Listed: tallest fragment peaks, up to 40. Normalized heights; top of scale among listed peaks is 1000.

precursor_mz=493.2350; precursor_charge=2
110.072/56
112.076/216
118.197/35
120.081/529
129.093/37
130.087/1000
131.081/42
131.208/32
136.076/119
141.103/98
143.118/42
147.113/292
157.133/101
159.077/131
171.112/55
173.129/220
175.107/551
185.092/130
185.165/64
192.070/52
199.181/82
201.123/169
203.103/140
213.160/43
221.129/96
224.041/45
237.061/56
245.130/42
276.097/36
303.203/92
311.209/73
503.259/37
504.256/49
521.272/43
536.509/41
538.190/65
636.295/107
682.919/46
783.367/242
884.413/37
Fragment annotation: 120.081 = imm(F) | 130.087 = y1-NH3 | 147.113 = y1 | 175.107 = a2 | 185.092 = b2-H2O | 203.103 = b2 | 276.097 = internal-W[Dioxidation]G | 303.203 = y3 | 503.259 = y4-H2O | 521.272 = y4 | 538.190 = internal-FDW[Dioxidation]G | 636.295 = y5 | 783.367 = y6 | 884.413 = y7
Proposed peptide: TTFDW[Dioxidation]GVK
Estimated probability: 0.90
Mods: dioxidation on W5; Chemical formula: C45H64N10O15; Precursor error: +0.2 ppm; Explained intensity: 62%; Bond coverage: 6 of 7; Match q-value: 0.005; Residues whose order the peaks leave open: G6-V7

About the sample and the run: The biological material was derived from Bacillus subtilis subsp. subtilis str. 168. Recorded for this sample: strain: 168. Proteolysis was carried out with trypsin. The data come from Q Exactive.